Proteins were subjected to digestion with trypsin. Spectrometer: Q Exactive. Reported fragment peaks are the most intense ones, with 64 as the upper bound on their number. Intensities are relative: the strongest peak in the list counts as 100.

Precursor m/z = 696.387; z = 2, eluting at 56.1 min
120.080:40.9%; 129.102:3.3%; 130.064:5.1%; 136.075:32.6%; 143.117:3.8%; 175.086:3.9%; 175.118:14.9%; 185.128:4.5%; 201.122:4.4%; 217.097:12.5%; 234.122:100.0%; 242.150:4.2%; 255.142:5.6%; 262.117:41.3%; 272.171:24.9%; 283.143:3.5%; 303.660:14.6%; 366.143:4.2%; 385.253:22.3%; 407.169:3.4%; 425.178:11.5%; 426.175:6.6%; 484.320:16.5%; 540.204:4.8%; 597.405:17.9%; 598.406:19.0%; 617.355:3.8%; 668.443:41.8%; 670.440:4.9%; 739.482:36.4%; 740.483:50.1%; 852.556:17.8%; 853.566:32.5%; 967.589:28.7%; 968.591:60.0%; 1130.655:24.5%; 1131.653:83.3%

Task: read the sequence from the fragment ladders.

With m/z 696.387 and charge 2+, the precursor has a neutral mass of 1390.759 Da.

y series, reading in from the C-terminus, initial value water plus a proton (19.018):
y1 175.118: +156.100 = R
y2 272.171: +97.053 = P
y3 385.253: +113.082 = L/I
y4 484.320: +99.067 = V
y5 597.405: +113.085 = L/I
y6 668.443: +71.038 = A
y7 739.482: +71.039 = A
y8 852.556: +113.074 = L/I
y9 967.589: +115.033 = D
y10 1130.655: +163.066 = Y
Between the last y ion and the whole peptide (MH+): 261.11 = perhaps F + N (order unknown)

Reading from the N-terminal end, the b series starts at a proton (1.007):
b2 262.117: +261.110 = perhaps F + N (order unknown)
b3 425.178: +163.061 = Y
b4 540.204: +115.026 = D

The steps fix (261.110 Da)YDLAALVLPR, where a mass stands for residues that they leave open. Mass does not tell L from I, so L stands for either.

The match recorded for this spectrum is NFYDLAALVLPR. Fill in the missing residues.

The gap of 261.110 is NF, calculated 261.111.
Calculated mass 1390.761 Da; observed 1390.759 Da.

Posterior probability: 99%
Peak labels: 120.080 is Imm-F; 136.075 is Imm-Y; 175.118 is y1; 185.128 is int. LA; 234.122 is a2; 255.142 is y2-NH3; 262.117 is b2; 272.171 is y2; 385.253 is y3; 407.169 is b3-H2O; 425.178 is b3; 484.320 is y4; 540.204 is b4; 597.405 is y5; 668.443 is y6; 739.482 is y7; 852.556 is y8; 967.589 is y9; 1130.655 is y10